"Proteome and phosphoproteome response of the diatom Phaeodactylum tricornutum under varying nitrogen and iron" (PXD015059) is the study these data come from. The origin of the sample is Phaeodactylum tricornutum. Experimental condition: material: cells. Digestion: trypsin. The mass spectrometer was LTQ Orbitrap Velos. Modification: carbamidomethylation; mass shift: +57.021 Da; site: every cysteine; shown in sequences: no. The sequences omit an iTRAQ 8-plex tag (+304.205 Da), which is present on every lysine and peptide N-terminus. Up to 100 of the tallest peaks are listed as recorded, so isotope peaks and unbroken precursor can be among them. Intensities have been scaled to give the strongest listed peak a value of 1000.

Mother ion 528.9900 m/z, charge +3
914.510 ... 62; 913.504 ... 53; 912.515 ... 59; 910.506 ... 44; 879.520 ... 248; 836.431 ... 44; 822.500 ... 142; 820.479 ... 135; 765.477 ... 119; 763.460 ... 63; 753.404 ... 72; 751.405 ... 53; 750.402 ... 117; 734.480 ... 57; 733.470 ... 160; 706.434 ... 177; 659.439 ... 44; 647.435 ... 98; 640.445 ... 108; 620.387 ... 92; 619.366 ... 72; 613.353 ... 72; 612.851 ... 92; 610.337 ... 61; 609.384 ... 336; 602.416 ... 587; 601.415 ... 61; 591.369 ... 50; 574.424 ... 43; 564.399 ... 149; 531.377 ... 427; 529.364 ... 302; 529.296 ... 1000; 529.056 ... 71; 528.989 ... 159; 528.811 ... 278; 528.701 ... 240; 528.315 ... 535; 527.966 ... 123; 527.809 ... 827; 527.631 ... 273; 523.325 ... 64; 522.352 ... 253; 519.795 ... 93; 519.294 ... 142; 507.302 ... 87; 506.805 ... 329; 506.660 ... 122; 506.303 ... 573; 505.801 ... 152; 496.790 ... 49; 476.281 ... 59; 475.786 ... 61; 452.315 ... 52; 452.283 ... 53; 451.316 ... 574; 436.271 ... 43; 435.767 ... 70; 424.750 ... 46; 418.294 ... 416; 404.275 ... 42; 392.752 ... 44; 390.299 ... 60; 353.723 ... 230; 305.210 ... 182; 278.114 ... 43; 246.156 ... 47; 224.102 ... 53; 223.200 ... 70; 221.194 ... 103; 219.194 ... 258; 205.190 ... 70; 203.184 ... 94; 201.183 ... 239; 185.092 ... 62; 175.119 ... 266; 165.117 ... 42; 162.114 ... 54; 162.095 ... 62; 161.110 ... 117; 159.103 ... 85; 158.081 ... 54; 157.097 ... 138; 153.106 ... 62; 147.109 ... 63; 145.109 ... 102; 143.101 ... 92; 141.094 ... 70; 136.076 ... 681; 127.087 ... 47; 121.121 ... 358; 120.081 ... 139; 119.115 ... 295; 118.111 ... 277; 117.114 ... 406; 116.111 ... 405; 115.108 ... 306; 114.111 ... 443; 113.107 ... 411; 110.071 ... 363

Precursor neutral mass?
The expression (m/z − 1.00728) × 3 evaluates to 1583.948 Da.

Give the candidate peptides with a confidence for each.
LLAYGGPSAK (confidence 99%)

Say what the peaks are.
113.107 [tag reporter], 114.111 [tag reporter], 115.108 [tag reporter], 116.111 [tag reporter], 117.114 [tag reporter], 118.111 [tag reporter], 119.115 [tag reporter], 121.121 [tag reporter], 136.076 [immonium Y], 157.097 [internal-PS-CO], 185.092 [internal-PS], 278.114 [internal-YGG], 305.210 [tag ion], 353.723 [y4^2+], 390.299 [a1], 418.294 [b1], 451.316 [y1], 452.315 [y1 13C], 522.352 [y2], 528.989 [parent^3+], 531.377 [b2], 574.424 [a3], 591.369 [y3-H2O], 602.416 [b3], 609.384 [y3], 706.434 [y4], 763.460 [y5], 765.477 [b4], 820.479 [y6], 822.500 [b5], 879.520 [b6]

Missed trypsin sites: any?
None were missed.

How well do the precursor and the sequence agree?
Theory gives m/z 528.9905; the error is then -0.9 ppm.

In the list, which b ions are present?
b1, b2, b3, b4, b5 and b6.

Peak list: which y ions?
y1, y2, y3, y4, y5 and y6.